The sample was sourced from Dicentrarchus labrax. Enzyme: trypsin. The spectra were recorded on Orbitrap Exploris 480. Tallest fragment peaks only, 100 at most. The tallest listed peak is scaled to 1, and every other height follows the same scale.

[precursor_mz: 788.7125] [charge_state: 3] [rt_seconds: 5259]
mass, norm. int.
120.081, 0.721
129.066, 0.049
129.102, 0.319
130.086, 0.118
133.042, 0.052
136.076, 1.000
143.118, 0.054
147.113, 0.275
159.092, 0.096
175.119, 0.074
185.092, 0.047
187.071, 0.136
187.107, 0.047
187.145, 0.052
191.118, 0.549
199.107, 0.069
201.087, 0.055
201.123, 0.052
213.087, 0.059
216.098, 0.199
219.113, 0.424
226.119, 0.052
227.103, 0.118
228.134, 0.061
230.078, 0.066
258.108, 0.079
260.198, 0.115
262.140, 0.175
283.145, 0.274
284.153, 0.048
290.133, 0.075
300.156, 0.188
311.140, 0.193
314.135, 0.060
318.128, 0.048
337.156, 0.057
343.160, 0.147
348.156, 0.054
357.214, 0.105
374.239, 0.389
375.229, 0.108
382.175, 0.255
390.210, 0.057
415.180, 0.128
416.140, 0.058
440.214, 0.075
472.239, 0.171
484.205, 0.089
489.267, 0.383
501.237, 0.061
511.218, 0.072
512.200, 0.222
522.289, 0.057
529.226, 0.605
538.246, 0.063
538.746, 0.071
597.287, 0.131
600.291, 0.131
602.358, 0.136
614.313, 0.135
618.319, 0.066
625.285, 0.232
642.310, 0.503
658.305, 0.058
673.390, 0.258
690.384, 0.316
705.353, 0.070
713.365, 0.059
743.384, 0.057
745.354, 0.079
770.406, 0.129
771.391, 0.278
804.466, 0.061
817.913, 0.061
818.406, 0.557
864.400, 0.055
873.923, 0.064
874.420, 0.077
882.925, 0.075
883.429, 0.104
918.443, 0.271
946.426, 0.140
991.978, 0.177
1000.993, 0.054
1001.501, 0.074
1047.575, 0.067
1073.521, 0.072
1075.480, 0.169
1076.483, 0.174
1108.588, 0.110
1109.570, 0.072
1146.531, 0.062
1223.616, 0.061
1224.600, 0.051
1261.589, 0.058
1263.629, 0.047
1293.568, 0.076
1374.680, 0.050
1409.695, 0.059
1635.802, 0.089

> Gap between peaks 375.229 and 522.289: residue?
It works out to 147.060, which fits phenylalanine (F) (residue mass 147.068).

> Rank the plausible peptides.
AFYFAEPQ(deam)SVDFRDPAFLDK
Certainty: near certain, 98%
Also possible: none close

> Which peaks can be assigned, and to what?
mz,ion
147.113,y1
262.140,y2
375.229,y3
522.289,y4
690.384,y6
1108.588,y9
1223.616,y10
1409.695,y12
705.353,y12^2
1635.802,y14
818.406,y14^2
882.925,y15^2
918.443,y16^2
991.978,y17^2
1073.521,y18^2
219.113,b2
382.175,b3
600.291,b5
129.102,y1-H2O
130.086,y1-NH3
357.214,y3-H2O
873.923,y15-H2O^2
874.420,y15-NH3^2
191.118,a2
314.135,int(PQ(deam)S)
348.156,int(FAE)
511.218,int(YFAE)
120.081,Imm-F
136.076,Imm-Y
883.429,y15^2 iso1

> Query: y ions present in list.
y1, y2, y3, y4, y6, y9, y10, y12, y14, y15, y16, y17 and y18.

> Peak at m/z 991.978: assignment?
The signal at m/z 991.978 is annotated y17^2: the last 17 residues (FAEPQSVDFRDPAFLDK), charge 2+.

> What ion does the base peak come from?
The peak at m/z 136.076 is assigned to Imm-Y, which represents the immonium ion of tyrosine.